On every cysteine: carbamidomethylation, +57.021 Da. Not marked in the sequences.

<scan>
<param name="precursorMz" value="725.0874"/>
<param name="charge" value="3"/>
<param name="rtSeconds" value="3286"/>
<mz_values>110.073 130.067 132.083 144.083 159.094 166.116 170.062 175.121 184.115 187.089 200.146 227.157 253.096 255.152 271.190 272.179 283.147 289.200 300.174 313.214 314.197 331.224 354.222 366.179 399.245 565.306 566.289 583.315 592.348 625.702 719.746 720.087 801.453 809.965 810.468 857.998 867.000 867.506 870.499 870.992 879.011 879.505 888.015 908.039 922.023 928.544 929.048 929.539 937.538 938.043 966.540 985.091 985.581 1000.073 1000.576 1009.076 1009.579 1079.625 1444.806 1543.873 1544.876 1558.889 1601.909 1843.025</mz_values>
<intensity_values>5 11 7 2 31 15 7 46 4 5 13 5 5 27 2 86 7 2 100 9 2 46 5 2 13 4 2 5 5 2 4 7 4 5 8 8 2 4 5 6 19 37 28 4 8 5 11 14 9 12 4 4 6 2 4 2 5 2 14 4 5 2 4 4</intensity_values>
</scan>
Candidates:
  WLVPGWRLGWILIHDRR, fairly high, 90%
Formula: C105H157N31O20; Theoretical neutral mass: 2172.2221 Da; Explained intensity: 71%; Taxon: Homo sapiens; Measured neutral mass: 2172.240 Da
Peak identities: [(175.121, "y1 +R"), (331.224, "y2 +R"), (166.116, "y2(2+)"), (583.315, "y4 +HD"), (888.015, "y14(2+)"), (592.348, "y14(3+)"), (937.538, "y15(2+) +V"), (300.174, "b2 +WL"), (399.245, "b3 +V"), (1843.025, "b15"), (922.023, "b15(2+)"), (1000.073, "b16(2+) +R"), (313.214, "y2-H2O"), (314.197, "y2-NH3"), (565.306, "y4-H2O"), (566.289, "y4-NH3"), (879.011, "y14-H2O(2+)"), (879.505, "y14-NH3(2+)"), (928.544, "y15-H2O(2+)"), (985.091, "y16-H2O(2+)"), (985.581, "y16-NH3(2+)"), (272.179, "a2"), (253.096, "int. HD"), (366.179, "int. IHD"), (110.073, "H immonium"), (159.094, "W immonium"), (929.048, "y15-H2O(2+) isotope"), (938.043, "y15(2+) isotope"), (1000.576, "b16(2+) isotope")]

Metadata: The biological material was derived from Homo sapiens. Peptides were generated by digestion with trypsin. Fragmentation was carried out by HCD.